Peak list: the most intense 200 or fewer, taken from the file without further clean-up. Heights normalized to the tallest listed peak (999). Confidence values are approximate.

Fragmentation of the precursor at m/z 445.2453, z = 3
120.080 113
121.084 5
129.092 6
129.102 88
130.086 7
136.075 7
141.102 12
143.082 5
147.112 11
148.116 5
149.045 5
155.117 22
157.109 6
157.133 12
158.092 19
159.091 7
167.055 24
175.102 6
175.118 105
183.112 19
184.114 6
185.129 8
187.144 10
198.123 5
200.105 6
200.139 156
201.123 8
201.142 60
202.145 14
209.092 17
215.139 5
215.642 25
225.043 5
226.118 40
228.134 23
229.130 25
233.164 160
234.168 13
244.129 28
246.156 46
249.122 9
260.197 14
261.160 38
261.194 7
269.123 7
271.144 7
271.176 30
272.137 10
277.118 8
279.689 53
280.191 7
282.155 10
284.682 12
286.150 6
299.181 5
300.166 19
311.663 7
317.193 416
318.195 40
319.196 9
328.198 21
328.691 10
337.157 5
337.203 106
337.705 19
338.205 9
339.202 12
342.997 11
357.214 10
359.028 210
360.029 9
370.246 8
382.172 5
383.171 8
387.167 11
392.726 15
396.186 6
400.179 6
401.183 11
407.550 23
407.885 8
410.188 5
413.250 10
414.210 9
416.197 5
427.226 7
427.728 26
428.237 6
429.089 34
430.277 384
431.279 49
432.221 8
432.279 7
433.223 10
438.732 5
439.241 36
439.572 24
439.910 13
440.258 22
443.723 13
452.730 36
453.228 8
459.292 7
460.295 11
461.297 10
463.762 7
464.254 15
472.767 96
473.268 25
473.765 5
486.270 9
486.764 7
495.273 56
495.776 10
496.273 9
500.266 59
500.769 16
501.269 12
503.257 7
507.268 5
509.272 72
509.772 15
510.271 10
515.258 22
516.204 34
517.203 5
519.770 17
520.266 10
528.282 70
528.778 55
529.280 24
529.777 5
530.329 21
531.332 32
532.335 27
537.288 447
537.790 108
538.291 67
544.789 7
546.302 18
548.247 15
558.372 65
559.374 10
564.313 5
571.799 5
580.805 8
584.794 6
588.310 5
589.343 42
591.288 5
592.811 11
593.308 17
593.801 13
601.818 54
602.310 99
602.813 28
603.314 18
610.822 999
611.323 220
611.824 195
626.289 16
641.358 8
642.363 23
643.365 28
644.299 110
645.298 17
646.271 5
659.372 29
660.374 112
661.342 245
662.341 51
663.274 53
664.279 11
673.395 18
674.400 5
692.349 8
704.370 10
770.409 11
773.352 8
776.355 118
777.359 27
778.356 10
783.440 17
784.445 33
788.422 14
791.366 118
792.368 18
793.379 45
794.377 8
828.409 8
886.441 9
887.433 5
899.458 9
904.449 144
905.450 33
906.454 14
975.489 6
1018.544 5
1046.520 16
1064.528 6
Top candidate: LFERDDKIAAR [0.99]
Modified residues: none
Matched intensity: 69%
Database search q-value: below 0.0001
From protein: Ferrous iron transport protein B (feoB, A0A3E2VMJ9)
Ions assigned: 120.080 imm(F), 121.084 imm(F) 13C, 143.082 internal AA, 157.109 y1-18, 157.133 internal IA-28, 158.092 y1-17, 175.118 y1, 185.129 internal IA, 215.642 y4(2+), 229.130 y2-17, 233.164 a2, 234.168 a2 13C, 244.129 internal DK, 246.156 y2, 249.122 internal FE-28, 261.160 b2, 271.176 y5-17(2+), 272.137 internal RD, 277.118 internal FE, 279.689 y5(2+), 280.191 y5(2+) 13C, 286.150 internal ER, 299.181 y3-18, 300.166 y3-17, 317.193 y3, 318.195 y3 13C, 319.196 y3 13C2, 328.198 y6-18(2+), 328.691 y6-17(2+), 337.203 y6(2+), 337.705 y6(2+) 13C, 338.205 y6(2+) 13C2, 357.214 internal DKI, 407.550 y10(3+), 407.885 y10(3+) 13C, 413.250 y4-17, 430.277 y4, 431.279 y4 13C, 432.279 y4 13C2, 439.241 parent-18(3+), 439.572 parent-18(3+) 13C, 439.910 parent-18(3+) 13C2, 452.730 b7(2+), 453.228 b7(2+) 13C, 463.762 y8-18(2+), 464.254 y8-17(2+), 472.767 y8(2+), 473.268 y8(2+) 13C, 500.266 b8-18(2+), 500.769 b8-18(2+) 13C, 501.269 b8-18(2+) 13C2, 509.272 b8(2+), 509.772 b8(2+) 13C, 510.271 b8(2+) 13C2, 515.258 internal RDDK, 516.204 internal ERDD, 517.203 internal ERDD 13C, 528.778 y9-17(2+), 529.280 y9-17(2+) 13C, 529.777 y9-17(2+) 13C2, 537.288 y9(2+), 537.790 y9(2+) 13C, 538.291 y9(2+) 13C2, 544.789 b9(2+), 546.302 b4, 548.247 internal FERD, 558.372 y5, 559.374 y5 13C, 571.799 b10-17(2+), 601.818 y10-18(2+), 602.310 y10-17(2+), 602.813 y10-17(2+) 13C, 603.314 y10-17(2+) 13C2, 610.822 y10(2+), 611.323 y10(2+) 13C, 611.824 y10(2+) 13C2, 644.299 b5-17, 645.298 b5-17 13C, 673.395 y6, 674.400 y6 13C, 770.409 y7-18, 776.355 b6, 777.359 b6 13C, 778.356 b6 13C2, 788.422 y7, 886.441 b7-18, 887.433 b7-17, 904.449 b7, 905.450 b7 13C, 906.454 b7 13C2

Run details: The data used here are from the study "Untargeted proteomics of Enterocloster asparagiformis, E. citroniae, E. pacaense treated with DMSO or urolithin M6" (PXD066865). Protein cleavage by trypsin. Spectrometer: Orbitrap Fusion.